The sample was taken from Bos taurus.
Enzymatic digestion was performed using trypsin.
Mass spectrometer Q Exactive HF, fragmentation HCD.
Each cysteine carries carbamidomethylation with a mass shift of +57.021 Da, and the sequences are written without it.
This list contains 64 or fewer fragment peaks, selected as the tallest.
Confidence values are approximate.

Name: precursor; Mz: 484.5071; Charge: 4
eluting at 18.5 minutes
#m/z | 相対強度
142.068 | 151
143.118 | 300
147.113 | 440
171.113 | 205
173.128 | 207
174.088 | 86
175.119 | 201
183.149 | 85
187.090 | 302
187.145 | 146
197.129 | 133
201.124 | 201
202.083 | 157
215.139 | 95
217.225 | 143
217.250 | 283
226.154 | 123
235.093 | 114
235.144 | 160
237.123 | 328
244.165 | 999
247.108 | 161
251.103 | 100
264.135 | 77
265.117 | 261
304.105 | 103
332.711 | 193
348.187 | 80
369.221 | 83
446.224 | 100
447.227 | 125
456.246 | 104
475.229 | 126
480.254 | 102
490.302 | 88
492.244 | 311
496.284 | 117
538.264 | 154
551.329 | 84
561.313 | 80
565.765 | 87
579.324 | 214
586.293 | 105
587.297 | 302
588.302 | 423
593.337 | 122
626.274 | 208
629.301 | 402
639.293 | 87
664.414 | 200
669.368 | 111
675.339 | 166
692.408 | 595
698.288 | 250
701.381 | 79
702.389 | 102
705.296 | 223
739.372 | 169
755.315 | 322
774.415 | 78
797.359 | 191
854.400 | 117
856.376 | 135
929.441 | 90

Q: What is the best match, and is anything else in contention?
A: IPREPVINSSNVHGSGGSK
Estimated probability: 99%

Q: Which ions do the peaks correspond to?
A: 692.408: b6; 147.113: y1; 629.301: y7; 492.244: y6; 579.324: PREPV internal; 175.119: b3-H2O²⁺; 664.414: a6; 202.083: GSG internal; 593.337: b5; 496.284: b4; 480.254: precursor-NH3⁴⁺; 929.441: y10; 565.765: y12²⁺; 183.149: a2; 348.187: y4

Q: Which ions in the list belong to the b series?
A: b4, b5 and b6.

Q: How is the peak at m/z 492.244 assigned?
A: The ion at m/z 492.244 is y6, corresponding to the last 6 residues (GSGGSK), charge 1+.

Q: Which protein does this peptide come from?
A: Zinc finger protein 638 (ZNF638, A0AAA9TB71), residues 491 to 509.

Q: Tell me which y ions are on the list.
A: y1, y4, y6, y7, y10 and y12.